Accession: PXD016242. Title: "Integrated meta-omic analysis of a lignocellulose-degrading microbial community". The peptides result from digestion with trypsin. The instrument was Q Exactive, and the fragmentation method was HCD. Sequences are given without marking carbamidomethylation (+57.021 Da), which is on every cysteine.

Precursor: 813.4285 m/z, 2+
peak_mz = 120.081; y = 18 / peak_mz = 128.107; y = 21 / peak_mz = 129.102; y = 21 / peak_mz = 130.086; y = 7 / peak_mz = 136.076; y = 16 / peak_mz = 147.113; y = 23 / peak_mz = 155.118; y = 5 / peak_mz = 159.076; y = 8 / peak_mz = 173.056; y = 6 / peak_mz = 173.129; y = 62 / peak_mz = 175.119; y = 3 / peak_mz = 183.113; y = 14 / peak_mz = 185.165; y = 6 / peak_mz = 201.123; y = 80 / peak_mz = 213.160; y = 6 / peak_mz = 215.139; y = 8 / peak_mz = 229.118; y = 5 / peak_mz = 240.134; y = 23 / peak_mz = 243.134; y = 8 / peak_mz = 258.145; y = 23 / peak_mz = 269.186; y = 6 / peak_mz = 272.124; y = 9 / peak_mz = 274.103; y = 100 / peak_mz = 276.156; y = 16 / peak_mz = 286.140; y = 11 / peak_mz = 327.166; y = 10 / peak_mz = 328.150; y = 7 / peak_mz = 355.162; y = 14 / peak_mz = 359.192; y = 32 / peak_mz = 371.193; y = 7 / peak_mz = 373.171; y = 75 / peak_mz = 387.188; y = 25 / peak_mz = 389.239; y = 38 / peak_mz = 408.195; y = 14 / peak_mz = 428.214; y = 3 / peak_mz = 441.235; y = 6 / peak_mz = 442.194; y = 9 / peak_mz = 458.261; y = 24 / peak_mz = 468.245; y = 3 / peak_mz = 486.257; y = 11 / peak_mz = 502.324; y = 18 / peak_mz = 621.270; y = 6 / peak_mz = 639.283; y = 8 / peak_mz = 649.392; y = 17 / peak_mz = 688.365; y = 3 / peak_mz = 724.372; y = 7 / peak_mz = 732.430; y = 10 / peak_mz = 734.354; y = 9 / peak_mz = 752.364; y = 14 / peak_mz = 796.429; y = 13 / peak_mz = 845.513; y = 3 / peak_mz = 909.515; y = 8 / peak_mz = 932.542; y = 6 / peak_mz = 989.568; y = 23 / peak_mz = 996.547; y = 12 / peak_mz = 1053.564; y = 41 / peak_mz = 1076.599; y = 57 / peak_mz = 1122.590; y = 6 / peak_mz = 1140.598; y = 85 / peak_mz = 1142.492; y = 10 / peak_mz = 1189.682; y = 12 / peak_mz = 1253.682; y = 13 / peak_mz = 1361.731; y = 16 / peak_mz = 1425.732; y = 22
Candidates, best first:
1) VTGDISGSIM[+15.9949]FILEK: confident, 99%
Elemental formula: C72H120N16O24S | Calculated monoisotopic mass: 1624.8382 Da | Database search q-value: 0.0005 | From protein: CheC, inhibitor of MCP methylation (Cthe_0492, A3DCQ1) | Residues: 72-86 | Measured neutral mass: 1624.842 Da | Order not fixed by the main ion series: V1-T2
Marked peaks: 147.113 y1, 276.156 y2, 389.239 y3, 502.324 y4, 649.392 y5, 796.429 y6, 909.515 y7, 996.547 y8, 1053.564 y9, 1140.598 y10, 1253.682 y11, 1425.732 y13, 201.123 b2, 258.145 b3, 373.171 b4, 486.257 b5, 129.102 y1-H2O, 130.086 y1-NH3, 732.430 y6-CH4SO, 845.513 y7-CH4SO, 932.542 y8-CH4SO, 989.568 y9-CH4SO, 1076.599 y10-CH4SO, 1122.590 y10-H2O, 1189.682 y11-CH4SO, 1361.731 y13-CH4SO, 183.113 b2-H2O, 240.134 b3-H2O, 355.162 b4-H2O, 468.245 b5-H2O, 173.129 a2, 458.261 a5, 159.076 internal TG, 173.056 internal GD, 215.139 internal LE-CO, 229.118 internal DI, 243.134 internal LE, 274.103 internal TGD, 286.140 internal GDI, 387.188 internal TGDI, 408.195 internal IM[+15.9949]F, 120.081 imm F